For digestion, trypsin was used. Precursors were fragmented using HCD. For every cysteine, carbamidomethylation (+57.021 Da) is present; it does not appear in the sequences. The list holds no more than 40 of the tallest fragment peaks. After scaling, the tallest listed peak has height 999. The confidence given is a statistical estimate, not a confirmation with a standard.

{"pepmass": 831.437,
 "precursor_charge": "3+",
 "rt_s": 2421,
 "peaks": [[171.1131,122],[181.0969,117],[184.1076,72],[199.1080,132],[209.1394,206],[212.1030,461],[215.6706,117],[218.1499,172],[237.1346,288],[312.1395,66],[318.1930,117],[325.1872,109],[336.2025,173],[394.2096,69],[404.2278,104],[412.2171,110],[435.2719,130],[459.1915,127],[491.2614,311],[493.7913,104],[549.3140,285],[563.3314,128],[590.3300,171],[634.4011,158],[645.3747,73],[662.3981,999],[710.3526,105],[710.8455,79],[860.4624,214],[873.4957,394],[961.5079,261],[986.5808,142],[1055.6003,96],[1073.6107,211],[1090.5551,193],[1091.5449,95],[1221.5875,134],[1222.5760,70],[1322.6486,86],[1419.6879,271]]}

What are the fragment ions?
171.1131,int(PT-CO)
181.0969,int(PT-H2O)
184.1076,int(PN-CO)
199.1080,int(PT)
209.1394,a2+
212.1030,int(PN)
218.1499,y2+
237.1346,b2+
318.1930,b3-H2O+
325.1872,int(NLP)
336.2025,b3+
404.2278,y3+
412.2171,int(PNLS)
435.2719,b4+
459.1915,int(PTME)
491.2614,y4+
493.7913,b9++
549.3140,b5+
590.3300,y5+
634.4011,a6+
645.3747,b6-NH3+
662.3981,b6+
710.3526,y13++
860.4624,y8+
873.4957,b8+
961.5079,y9+
986.5808,b9+
1055.6003,b10-H2O+
1073.6107,b10+
1090.5551,y10+
1221.5875,y11+
1322.6486,y12+
1419.6879,y13+

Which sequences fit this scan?
HVVVNLPNLSPTMETGNVVSWAK
Probability: 99%

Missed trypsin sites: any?
Zero missed sites.

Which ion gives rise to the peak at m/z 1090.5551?
Ion: y10+. m/z: 1090.5551. Corresponds to the last 10 residues (ETGNVVSWAK), charge 1+.

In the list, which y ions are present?
y2, y3, y4, y5, y8, y9, y10, y11, y12 and y13.